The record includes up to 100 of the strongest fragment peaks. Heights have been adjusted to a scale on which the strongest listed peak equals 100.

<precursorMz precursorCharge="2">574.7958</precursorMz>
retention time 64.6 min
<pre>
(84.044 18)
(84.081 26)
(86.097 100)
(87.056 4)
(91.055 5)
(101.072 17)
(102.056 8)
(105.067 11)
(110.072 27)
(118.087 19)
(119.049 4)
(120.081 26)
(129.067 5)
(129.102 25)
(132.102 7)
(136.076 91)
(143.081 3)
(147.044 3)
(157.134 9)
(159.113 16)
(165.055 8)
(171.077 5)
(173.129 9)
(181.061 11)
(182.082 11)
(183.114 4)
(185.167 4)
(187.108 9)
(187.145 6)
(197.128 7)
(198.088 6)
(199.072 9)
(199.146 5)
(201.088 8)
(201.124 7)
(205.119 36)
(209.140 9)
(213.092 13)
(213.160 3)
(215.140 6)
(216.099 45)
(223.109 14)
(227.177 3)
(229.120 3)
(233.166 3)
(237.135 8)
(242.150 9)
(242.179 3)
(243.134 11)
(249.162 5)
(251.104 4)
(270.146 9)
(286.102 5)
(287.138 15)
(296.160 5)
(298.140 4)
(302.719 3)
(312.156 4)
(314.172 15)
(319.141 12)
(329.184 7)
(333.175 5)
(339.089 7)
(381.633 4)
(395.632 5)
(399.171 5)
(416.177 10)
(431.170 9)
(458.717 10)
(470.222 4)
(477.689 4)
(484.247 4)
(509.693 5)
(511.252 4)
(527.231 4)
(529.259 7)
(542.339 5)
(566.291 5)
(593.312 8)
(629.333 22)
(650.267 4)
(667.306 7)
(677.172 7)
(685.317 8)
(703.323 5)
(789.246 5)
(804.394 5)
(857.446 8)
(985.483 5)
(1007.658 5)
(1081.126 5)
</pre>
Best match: SQAEISSLQSV - 99%
Mods: none
Formula: C47H81N13O20
Calculated monoisotopic mass: 1147.5721 Da
Mass error: +4.3 ppm
Intensity explained: 36%
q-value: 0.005
From protein: Golgin subfamily A member 3 (GOLGA3, Q08378)
Assignments:
m/z 84.044: imm E-H2O
m/z 86.097: imm L/I
m/z 101.072: imm Q
m/z 102.056: imm E
m/z 118.087: y1
m/z 187.108: y2-H2O
m/z 198.088: b2-H2O
m/z 199.072: b2-NH3
m/z 205.119: y2
m/z 216.099: b2
m/z 287.138: b3
m/z 296.160: internal AEI-H2O
m/z 314.172: internal AEI
m/z 329.184: internal SLQ
m/z 333.175: y3
m/z 416.177: b4
m/z 511.252: b5-H2O
m/z 529.259: b5
m/z 566.291: prec-NH3++
m/z 685.317: b7-H2O
m/z 703.323: b7

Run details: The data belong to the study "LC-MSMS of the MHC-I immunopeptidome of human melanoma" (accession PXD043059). The sample was obtained from Homo sapiens. Recorded for this sample: extract: MHC class I immunoprecipitated peptides. Note that the peptides were measured with no protease digestion. Data acquired on orbitrap.